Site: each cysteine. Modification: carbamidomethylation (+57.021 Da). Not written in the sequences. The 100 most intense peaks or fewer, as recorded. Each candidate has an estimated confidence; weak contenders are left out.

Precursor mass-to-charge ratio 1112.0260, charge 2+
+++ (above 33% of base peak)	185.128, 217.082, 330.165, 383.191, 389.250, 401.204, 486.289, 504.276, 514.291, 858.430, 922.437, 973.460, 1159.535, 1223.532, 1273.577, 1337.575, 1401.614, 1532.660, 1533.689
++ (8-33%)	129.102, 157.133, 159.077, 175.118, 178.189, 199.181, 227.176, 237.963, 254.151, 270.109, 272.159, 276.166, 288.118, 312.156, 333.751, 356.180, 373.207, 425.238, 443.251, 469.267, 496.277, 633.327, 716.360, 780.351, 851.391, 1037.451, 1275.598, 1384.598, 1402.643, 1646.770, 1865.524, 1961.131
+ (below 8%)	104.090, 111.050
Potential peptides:
1. LASEILMQNWDAAM(ox)EDLTR (prob. 99%)
Modified residues: oxidation on M14; Elemental formula: C94H151N25O33S2; Mass error: +1.2 ppm; Intensity explained: 71%; Bond coverage: 15 of 18; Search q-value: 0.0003; Measured neutral mass: 2222.037 Da
Peak assignments:
- 157.133: a2
- 175.118: y1
- 185.128: b2
- 254.151: b3-H2O
- 270.109: ASE-H2O internal
- 272.159: b3
- 276.166: y2
- 288.118: ASE internal
- 312.156: SEI-H2O internal
- 330.165: SEI internal
- 373.207: a4
- 383.191: b4-H2O
- 389.250: y3
- 401.204: b4
- 443.251: SEIL internal
- 486.289: a5
- 496.277: b5-H2O
- 504.276: y4
- 514.291: b5
- 633.327: y5
- 716.360: y6-CH4SO
- 780.351: y6
- 851.391: y7
- 858.430: y8-CH4SO
- 922.437: y8
- 973.460: y9-CH4SO
- 1037.451: y9
- 1159.535: y10-CH4SO
- 1223.532: y10
- 1273.577: y11-CH4SO
- 1337.575: y11

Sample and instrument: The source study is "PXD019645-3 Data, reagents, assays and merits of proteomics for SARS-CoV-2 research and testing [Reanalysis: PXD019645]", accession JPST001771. Sample conditions: material: cells. Digestion was done with trypsin. Spectrometer: Orbitrap Fusion Lumos.